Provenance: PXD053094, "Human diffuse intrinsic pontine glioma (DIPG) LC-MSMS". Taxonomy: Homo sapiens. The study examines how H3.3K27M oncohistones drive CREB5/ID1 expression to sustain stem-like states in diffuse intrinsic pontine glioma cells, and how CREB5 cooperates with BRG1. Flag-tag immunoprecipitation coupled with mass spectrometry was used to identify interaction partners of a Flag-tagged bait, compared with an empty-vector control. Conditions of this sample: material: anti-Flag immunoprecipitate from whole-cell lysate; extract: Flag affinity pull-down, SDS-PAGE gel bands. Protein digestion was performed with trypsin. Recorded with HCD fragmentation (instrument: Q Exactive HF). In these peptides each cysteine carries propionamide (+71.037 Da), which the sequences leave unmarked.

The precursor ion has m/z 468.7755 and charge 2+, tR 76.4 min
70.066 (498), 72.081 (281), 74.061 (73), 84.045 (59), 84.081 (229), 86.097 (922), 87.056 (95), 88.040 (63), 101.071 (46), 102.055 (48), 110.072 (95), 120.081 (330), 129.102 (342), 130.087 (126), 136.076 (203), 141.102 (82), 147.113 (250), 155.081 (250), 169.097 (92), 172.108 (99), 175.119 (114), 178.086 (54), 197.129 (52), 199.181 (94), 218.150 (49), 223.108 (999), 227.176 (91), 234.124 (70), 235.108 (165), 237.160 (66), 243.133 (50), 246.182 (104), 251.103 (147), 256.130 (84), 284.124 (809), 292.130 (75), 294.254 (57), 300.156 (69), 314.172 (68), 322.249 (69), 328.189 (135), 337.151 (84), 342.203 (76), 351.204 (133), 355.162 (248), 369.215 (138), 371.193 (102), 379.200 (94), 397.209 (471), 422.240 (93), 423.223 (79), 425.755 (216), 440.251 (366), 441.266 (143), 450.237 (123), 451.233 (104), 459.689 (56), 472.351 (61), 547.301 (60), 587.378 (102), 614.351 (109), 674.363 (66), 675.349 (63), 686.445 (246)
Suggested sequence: SYVDLLVK [almost certain, 99%]
Modifications: none
Monoisotopic mass: 935.5328 Da
Error: +3.9 ppm
Protein: Little elongation complex subunit 2 (ICE2, Q659A1)
Protein positions: 107-114
Taxon: Homo sapiens
Stretches of unproven order: S1-Y2
Marked peaks: {"a2": 223.11, "L/I immonium": 86.10, "y1-H2O": 129.10, "V immonium": 72.08, "y1": 147.11, "y6": 686.45, "K-NH3 immonium": 84.08, "Y immonium": 136.08, "b2": 251.10, "internal-VDL": 328.19, "y1-NH3": 130.09, "y2": 246.18, "y5": 587.38, "internal-DLL": 342.20, "D immonium": 88.04, "y4": 472.35}